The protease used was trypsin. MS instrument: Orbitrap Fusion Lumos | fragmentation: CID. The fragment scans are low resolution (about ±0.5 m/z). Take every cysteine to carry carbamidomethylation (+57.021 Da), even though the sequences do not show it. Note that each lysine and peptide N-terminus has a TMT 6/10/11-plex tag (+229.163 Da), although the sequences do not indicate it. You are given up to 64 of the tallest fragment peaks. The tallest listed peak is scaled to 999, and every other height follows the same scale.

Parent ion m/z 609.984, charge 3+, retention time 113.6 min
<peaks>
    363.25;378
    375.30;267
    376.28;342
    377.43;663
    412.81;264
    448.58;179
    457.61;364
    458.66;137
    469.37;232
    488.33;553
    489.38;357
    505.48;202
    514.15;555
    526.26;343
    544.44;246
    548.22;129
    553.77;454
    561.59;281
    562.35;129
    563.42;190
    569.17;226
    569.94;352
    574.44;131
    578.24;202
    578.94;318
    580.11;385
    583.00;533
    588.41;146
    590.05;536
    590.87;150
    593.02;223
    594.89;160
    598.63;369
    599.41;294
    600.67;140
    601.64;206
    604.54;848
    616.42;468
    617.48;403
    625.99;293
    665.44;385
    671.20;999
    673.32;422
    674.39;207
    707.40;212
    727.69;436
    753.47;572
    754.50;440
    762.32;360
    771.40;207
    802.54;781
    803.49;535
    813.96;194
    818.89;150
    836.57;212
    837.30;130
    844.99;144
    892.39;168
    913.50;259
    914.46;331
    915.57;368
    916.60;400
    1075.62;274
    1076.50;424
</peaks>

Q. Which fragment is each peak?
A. 375.30 (y3 +SLR), 488.33 (y4 +L), 616.42 (y5 +Q), 753.47 (y6 +H), 377.43 (y6++), 913.50 (y7 +C), 457.61 (y7++), 514.15 (y8++ +L), 578.24 (y9++ +E), 544.44 (b2 +QW), 673.32 (b3 +E), 802.54 (b4 +E), 915.57 (b5 +L), 1075.62 (b6 +C), 671.20 (b8++ +HQ), 727.69 (b9++ +L), 674.39 (b3 isotope)

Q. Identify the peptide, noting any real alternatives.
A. QWEELCHQLSLR [0.99]

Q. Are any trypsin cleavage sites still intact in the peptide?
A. Missed cleavages: none.

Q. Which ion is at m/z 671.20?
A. The peak at m/z 671.20 belongs to b8++, i.e. the first 8 residues (QWEELCHQ), charge 2+.